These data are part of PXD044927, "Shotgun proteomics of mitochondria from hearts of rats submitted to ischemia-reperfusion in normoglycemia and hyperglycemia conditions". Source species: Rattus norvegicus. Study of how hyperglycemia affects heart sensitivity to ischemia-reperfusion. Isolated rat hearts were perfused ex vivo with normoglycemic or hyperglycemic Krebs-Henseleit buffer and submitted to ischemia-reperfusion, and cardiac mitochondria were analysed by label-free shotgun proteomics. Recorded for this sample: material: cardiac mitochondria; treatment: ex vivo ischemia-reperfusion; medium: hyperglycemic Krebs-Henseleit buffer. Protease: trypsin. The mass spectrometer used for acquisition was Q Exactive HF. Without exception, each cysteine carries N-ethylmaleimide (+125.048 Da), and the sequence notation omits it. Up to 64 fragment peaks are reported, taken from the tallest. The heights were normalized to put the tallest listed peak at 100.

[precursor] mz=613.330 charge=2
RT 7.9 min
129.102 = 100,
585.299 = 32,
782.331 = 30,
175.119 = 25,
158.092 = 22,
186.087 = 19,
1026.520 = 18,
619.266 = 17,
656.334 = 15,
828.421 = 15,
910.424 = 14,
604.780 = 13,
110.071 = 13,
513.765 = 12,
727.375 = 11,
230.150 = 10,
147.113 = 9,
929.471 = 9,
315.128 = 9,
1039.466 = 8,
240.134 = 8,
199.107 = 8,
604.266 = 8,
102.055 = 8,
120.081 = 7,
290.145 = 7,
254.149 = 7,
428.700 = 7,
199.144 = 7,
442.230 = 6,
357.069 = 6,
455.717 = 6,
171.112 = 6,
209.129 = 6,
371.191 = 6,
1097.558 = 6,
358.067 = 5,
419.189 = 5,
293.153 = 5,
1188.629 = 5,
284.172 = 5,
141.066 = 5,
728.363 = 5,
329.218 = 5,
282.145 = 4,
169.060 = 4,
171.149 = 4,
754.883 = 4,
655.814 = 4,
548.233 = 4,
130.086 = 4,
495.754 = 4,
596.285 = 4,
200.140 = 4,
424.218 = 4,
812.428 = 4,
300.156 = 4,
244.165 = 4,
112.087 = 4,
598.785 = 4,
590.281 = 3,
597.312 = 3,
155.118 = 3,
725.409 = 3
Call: KAPTTAAPPSER
ID confidence: 99%
Elemental formula: C52H88N16O18 | Monoisotopic mass: 1224.6463 Da | Bonds covered: 8 of 11 | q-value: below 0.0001 | Species: Rattus norvegicus | Measured neutral mass: 1224.645 Da | Order not shown by the fragments: P8-E11
Fragment ions:
immonium E 102.055
immonium R-17 112.087
y1-17 158.092
y1 175.119
b2 200.140
internal-AAP 240.134
internal-PPS 282.145
internal-PTT 300.156
internal-APTT 371.191
internal-PTTAA 442.230
y10(2+) 513.765
y5 585.299
y6 656.334
y7 727.375
y8 828.421
y9 929.471
y10 1026.520
y11 1097.558
Probably co-isolated: NAEKYAEEDR, 2+, precursor 612.78. Ions: b2 186.087, y2 290.145, b3 315.128, y3 419.189, y4 548.233, y5 619.266, y6 782.331, y7 910.424, y8 1039.466